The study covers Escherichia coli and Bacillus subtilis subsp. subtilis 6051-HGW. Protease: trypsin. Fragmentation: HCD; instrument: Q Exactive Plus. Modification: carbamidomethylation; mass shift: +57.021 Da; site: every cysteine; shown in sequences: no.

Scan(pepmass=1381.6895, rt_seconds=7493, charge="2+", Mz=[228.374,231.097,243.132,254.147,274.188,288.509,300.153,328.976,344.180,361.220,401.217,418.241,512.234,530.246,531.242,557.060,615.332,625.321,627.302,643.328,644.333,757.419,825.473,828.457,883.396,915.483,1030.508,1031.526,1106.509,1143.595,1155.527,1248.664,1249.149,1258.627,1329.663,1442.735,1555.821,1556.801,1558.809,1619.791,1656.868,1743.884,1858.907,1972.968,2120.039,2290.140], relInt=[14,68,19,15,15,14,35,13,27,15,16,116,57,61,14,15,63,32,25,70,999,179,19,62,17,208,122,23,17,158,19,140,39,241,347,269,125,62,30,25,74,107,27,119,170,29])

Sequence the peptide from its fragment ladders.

With a charge of 2+, the precursor at m/z 1381.6895 amounts to 2761.364 Da as a neutral molecule.

Beginning at water plus a proton (19.018), read the y ions from the C-terminus:
y2 274.188: +255.170 = a gap consistent with R + V
y3 361.220: +87.032 = S
y4 418.241: +57.021 = G
y6 644.333: +226.092 = a gap consistent with E + P
y7 757.419: +113.086 = L/I
y8 828.457: +71.038 = A
y9 915.483: +87.026 = S
y10 1030.508: +115.025 = D
y11 1143.595: +113.087 = L/I
y12 1258.627: +115.032 = D
y13 1329.663: +71.036 = A
y14 1442.735: +113.072 = L/I
y15 1555.821: +113.086 = L/I
y16 1656.868: +101.047 = T
y17 1743.884: +87.016 = S
y18 1858.907: +115.023 = D
y19 1972.968: +114.061 = N
y20 2120.039: +147.071 = F
y22 2290.140: +170.101 = a gap consistent with A + V, or G + L/I
Remainder from the last y ion to MH+: 472.23 = an unassigned stretch

b-ion ladder, read starting at the N-terminus, from a single proton (1.007):
b2 231.097: +230.090 = a gap consistent with E + T, or M + V
b3 344.180: +113.083 = L/I
b(n) 530.246: +186.066 = a gap consistent with W, or A + D, or E + G
b(n) 643.328: +113.082 = L/I
b(n) 1106.509: +463.181 = an unassigned stretch
b(n) 1619.791: +513.282 = an unassigned stretch

Joining the ladders at b 344.180 and y 2290.140: 129.06 = E
Joining the ladders at b 530.246 and y 2290.140: 57.01 = G

Putting the steps together: (230.090 Da)LEGLFNDSTLLADLDSAL(226.092 Da)GS(255.170 Da). This is not a full sequence. Leu and Ile weigh the same, so both are written L.

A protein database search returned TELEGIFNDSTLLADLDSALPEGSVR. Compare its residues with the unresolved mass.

230.090 = TE (calculated 230.090)
226.092 = PE (calculated 226.095)
255.170 = VR (calculated 255.170)
Total: 2761.366 Da calculated, 2761.364 Da from the precursor.

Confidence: 99%
Annotation: 644.333 y(6)+, 1329.663 y(13)+, 1442.735 y(14)+, 1258.627 y(12)+, 915.483 y(9)+, 757.419 y(7)+, 2120.039 y(20)+, 1143.595 y(11)+, 1555.821 y(15)+, 1030.508 y(10)+, 1972.968 y(19)+, 418.241 y(4)+, 1743.884 y(17)+, 1656.868 y(16)+, 643.328 b(6)+, 231.097 b(2)+, 615.332 a(6)+, 828.457 y(8)+, 530.246 b(5)+, 512.234 b(5)-H2O+, 300.153 internal LEG, 625.321 b(6)-H2O+, 2290.140 y(22)+, 1858.907 y(18)+, 344.180 b(3)+, 1619.791 b(15)+, 627.302 y(6)-NH3+, 243.132 internal EL, 1106.509 b(10)+, 401.217 y(4)-NH3+, 274.188 y(2)+, 361.220 y(3)+